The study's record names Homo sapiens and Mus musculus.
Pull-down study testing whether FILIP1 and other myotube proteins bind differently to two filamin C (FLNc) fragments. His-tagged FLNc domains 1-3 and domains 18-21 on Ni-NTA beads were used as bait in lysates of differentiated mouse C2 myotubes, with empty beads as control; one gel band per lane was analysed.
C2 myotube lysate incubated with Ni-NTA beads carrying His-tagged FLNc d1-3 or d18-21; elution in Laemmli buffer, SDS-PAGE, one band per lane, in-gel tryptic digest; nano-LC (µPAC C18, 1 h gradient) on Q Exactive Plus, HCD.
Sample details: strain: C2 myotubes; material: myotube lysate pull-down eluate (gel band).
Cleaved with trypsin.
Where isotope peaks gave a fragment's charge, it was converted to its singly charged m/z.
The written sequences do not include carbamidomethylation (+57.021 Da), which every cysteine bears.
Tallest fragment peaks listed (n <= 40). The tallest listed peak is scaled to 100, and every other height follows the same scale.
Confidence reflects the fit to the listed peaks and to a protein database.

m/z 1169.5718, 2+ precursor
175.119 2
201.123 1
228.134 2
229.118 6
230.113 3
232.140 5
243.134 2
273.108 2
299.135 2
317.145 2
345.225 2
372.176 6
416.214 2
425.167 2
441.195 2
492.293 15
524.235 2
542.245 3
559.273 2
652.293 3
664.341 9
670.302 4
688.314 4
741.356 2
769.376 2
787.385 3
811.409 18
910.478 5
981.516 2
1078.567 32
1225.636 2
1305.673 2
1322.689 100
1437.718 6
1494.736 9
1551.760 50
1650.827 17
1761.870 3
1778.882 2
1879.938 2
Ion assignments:
175.119 → y1
232.140 → y2
345.225 → y3
492.293 → y4
664.341 → y6
811.409 → y7
910.478 → y8
981.516 → y9
1078.567 → y10
1225.636 → y11
1322.689 → y12
1437.718 → y13
1494.736 → y14
1551.760 → y15
1650.827 → y16
1778.882 → y17
1879.938 → y18
229.118 → b2
372.176 → b3
688.314 → b6
787.385 → b7
1305.673 → y12-NH3
1761.870 → y17-NH3
441.195 → b4-H2O
542.245 → b5-H2O
670.302 → b6-H2O
769.376 → b7-H2O
201.123 → a2
228.134 → int. QV
230.113 → int. TQ
273.108 → int. EE[+14.0157]
299.135 → int. STQ-H2O
317.145 → int. STQ
416.214 → int. STQV
Candidate peptides:
* VEE[+14.0157]STQVGGDPFPAVFGDFLGR (0.60)
* VE[+14.0157]ESTQVGGDPFPAVFGDFLGR (0.30)
Localization is not certain.
Observed mass: 2337.129 Da